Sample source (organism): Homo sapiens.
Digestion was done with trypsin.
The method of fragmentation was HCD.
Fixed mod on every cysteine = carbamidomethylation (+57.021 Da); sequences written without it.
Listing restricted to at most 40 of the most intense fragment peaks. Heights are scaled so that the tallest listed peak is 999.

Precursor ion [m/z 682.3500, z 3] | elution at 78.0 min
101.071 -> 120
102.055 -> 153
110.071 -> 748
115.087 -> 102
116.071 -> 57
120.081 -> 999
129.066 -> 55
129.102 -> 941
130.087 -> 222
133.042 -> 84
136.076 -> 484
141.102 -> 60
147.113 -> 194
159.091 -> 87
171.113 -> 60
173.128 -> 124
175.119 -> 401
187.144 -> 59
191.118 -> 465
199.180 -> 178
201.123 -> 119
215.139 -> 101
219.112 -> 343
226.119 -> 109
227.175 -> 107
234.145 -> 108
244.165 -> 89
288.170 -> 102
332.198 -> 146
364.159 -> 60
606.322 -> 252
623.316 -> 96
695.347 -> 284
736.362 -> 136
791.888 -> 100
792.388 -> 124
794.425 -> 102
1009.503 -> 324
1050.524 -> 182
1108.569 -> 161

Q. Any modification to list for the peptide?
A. No modification to report.

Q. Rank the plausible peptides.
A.
#1 AFLIEPEHVNTVGYGKDR (0.90)

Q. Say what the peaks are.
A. imm. E (102.06), imm. H (110.07), imm. F (120.08), imm. Y (136.08), internal TV-CO (173.13), y(1) (175.12), a(2) (191.12), internal LI-CO (199.18), internal TV (201.12), b(2) (219.11), internal LI (227.18), b(3) (332.20), internal PEH (364.16), y(11) 2+ (623.32), y(6) (695.35), y(13) 2+ (736.36), y(14)-H2O 2+ (791.89), y(14)-H2O 2+ 13C (792.39), y(7) (794.43), y(9) (1009.50), y(10) (1108.57)

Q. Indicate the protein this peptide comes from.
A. Deubiquitinating protein VCPIP1 (VCPIP1, Q96JH7), residues 167 to 184.

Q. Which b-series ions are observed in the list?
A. b2 and b3.

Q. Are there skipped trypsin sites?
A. Number missed: 1, directly after K16.